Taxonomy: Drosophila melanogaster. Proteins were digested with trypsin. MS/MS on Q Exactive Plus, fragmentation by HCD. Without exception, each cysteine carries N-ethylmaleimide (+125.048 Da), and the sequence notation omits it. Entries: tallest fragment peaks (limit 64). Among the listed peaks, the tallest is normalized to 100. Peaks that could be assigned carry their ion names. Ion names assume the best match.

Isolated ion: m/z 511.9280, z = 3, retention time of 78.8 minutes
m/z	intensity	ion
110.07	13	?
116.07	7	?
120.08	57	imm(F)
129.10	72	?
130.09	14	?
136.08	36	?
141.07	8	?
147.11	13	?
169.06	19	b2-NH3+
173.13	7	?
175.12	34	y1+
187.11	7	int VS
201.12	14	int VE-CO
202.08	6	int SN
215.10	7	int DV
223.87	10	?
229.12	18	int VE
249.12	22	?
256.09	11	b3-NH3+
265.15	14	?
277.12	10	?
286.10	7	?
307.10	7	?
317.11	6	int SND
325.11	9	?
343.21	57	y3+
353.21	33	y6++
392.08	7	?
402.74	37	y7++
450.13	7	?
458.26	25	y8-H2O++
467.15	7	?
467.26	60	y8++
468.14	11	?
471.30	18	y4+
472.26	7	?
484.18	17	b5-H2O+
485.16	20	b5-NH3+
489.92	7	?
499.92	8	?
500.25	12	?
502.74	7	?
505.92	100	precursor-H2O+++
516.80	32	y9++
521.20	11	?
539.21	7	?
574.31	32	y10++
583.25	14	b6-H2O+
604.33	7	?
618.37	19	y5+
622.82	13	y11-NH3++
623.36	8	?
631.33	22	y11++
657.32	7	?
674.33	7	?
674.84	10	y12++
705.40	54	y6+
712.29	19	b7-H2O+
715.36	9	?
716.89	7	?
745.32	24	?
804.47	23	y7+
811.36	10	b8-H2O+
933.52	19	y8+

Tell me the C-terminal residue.
That is arginine (R).

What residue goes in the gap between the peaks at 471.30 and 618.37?
They sit 147.07 apart, and that matches phenylalanine (F) (residue mass 147.07).

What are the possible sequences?
QGSNDVEVSFKPAR (99%)

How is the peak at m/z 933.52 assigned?
Ion y8+ is the peak at m/z 933.52: the last 8 residues (EVSFKPAR), charge 1+.

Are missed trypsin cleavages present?
There are none.

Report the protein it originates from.
Cytoplasmic aconitate hydratase (C7LA95), residues 106 to 119 (shared; other genes: 1).